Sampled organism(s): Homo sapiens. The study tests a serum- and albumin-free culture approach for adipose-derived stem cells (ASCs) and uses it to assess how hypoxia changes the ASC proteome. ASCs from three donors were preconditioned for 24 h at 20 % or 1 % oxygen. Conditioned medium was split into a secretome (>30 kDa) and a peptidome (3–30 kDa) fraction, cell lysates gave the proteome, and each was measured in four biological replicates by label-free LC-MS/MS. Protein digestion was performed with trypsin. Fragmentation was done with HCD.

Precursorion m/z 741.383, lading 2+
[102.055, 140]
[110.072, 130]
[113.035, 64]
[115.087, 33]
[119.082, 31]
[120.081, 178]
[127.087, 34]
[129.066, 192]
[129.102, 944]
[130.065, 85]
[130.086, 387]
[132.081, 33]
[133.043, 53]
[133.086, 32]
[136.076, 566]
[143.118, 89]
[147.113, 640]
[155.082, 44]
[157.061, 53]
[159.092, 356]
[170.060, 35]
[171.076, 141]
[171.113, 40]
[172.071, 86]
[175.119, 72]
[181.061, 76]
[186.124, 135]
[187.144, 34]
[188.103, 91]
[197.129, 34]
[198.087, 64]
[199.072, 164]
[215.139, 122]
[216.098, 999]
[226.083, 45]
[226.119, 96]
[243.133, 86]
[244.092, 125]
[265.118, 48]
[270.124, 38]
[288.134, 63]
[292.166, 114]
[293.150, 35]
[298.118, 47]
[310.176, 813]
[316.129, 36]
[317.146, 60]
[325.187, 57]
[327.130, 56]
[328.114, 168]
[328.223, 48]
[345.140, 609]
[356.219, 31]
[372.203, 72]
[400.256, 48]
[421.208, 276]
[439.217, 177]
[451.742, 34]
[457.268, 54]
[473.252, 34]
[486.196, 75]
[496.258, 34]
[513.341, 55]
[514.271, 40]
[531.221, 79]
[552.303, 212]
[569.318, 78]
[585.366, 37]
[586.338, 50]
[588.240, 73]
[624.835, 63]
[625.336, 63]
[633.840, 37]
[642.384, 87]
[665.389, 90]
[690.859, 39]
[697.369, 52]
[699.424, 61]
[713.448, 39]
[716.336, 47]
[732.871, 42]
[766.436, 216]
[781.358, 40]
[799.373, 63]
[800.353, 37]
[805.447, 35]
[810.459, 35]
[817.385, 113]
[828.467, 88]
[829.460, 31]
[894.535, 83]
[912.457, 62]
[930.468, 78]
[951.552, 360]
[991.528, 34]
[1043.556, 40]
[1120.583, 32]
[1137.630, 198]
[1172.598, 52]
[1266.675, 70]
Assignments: 216.098 (b2) | 129.102 (y1-H2O) | 310.176 (y2) | 147.113 (y1) | 345.140 (b3) | 136.076 (Y immonium) | 130.086 (y1-NH3) | 951.552 (y8) | 159.092 (W immonium) | 421.208 (y3-H2O) | 766.436 (y6) | 552.303 (y4) | 1137.630 (y9) | 439.217 (y3) | 328.114 (b3-NH3) | 199.072 (b2-NH3) | 102.055 (E immonium) | 186.124 (internal GK) | 244.092 (internal NE) | 215.139 (internal TI) | 292.166 (y2-H2O) | 817.385 (b7) | 188.103 (a2) | 665.389 (y5) | 243.133 (internal IE) | 894.535 (y7) | 531.221 (b4) | 930.468 (b8) | 569.318 (y9++) | 588.240 (b5) | 372.203 (internal WGK) | 1266.675 (y10) | 198.087 (b2-H2O) | 288.134 (internal EW-CO) | 625.336 (y10-H2O++ M+1) | 799.373 (b7-H2O) | 624.835 (y10-H2O++) | 912.457 (b8-H2O) | 317.146 (a3) | 327.130 (b3-H2O) | 457.268 (internal TIIE) | 1172.598 (b10) | 400.256 (internal GKTI) | 328.223 (internal TII) | 716.336 (b6) | 298.118 (internal EW-H2O) | 226.083 (internal NE-H2O) | 732.871 (precursor-NH3++) | 1043.556 (b9) | 690.859 (y11++) | 800.353 (b7-NH3) | 633.840 (y10++) | 316.129 (internal EW) | 293.150 (y2-NH3) | 187.144 (internal TI-CO) | 473.252 (internal WGKT) | 197.129 (internal TI-H2O) | 356.219 (internal IIE)
Peptide candidates:
  TNEWGKTIIEYK, 0.99
Formula: C68H104N16O21; Monoisotopic mass: 1480.7562 Da; Bonds covered: 11 of 11; Protein: Collagen alpha-2(I) chain (COL1A2, P08123); Residues: 1321-1332; Taxon: Homo sapiens; Neutral mass: 1480.751 Da